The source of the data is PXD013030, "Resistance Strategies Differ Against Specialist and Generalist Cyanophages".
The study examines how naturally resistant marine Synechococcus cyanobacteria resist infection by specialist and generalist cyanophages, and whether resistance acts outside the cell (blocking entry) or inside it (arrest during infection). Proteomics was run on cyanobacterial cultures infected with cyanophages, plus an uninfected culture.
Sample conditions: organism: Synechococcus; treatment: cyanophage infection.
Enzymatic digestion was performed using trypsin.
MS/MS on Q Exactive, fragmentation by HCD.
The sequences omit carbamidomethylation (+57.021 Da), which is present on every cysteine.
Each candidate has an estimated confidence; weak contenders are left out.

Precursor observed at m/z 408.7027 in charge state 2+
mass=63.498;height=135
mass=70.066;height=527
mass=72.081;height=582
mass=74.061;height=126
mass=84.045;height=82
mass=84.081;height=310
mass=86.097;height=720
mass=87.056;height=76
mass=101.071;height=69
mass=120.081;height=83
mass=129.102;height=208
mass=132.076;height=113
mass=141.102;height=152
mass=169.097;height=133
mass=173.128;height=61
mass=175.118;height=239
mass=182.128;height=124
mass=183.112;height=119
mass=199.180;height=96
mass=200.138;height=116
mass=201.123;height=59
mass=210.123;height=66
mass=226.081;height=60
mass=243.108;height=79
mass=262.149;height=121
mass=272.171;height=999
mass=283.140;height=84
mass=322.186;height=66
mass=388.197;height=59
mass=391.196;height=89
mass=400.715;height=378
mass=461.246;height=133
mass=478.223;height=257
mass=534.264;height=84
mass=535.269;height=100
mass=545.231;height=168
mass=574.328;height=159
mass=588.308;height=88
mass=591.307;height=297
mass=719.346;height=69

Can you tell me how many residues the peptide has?
7 residues in total.

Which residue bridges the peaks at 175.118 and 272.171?
The difference is 97.053, which corresponds to proline (P), residue mass 97.053.

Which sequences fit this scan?
#1 PANFDPR	highly likely

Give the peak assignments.
m/z 175.118: y_1
m/z 272.171: y_2
m/z 534.264: y_4
m/z 719.346: y_6
m/z 169.097: b_2
m/z 283.140: b_3
m/z 545.231: b_5
m/z 141.102: a_2
m/z 70.066: P immonium
m/z 87.056: N immonium
m/z 120.081: F immonium